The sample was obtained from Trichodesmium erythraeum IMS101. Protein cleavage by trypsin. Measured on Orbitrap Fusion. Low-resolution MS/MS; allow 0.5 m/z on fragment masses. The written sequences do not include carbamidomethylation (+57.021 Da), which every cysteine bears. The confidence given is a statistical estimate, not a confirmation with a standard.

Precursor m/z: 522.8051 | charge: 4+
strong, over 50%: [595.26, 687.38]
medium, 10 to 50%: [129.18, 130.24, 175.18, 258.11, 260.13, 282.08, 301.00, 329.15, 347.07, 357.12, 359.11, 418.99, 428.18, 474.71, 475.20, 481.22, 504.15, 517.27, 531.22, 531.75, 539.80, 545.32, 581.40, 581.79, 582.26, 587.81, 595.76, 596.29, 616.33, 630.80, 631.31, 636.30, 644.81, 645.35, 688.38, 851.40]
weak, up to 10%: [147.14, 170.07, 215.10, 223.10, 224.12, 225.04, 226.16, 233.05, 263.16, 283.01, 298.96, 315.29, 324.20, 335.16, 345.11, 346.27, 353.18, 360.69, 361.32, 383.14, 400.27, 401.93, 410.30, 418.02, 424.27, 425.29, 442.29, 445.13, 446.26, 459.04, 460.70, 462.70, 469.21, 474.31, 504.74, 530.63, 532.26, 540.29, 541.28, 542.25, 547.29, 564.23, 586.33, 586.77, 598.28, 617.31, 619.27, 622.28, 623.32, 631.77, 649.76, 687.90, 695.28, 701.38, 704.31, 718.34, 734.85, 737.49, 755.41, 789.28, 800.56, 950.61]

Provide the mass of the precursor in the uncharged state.
By the relation M = (m/z − 1.00728) × 4, M is 2087.191 Da.

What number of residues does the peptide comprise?
It contains 20 residues.

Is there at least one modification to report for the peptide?
No.

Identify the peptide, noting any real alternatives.
KPIAALCHGLQVLAAADVLK, probability 99%

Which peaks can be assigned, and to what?
147.14 = y1 | 260.13 = y2 | 359.11 = y3 | 474.31 = y4 | 545.32 = y5 | 616.33 = y6 | 687.38 = y7 | 800.56 = y8 | 226.16 = b2 | 410.30 = b4 | 481.22 = b5 | 474.71 = b9^2 | 531.22 = b10^2 | 595.26 = b11^2 | 644.81 = b12^2 | 701.38 = b13^2 | 598.28 = y6-H2O | 617.31 = y6+i

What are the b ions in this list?
b2, b4, b5, b9, b10, b11, b12 and b13.

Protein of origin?
Intracellular protease, PfpI family (Tery_2424, Q112D3), residues 116 to 135.

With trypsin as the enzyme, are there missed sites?
Zero missed sites.

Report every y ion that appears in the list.
y1, y2, y3, y4, y5, y6, y7 and y8.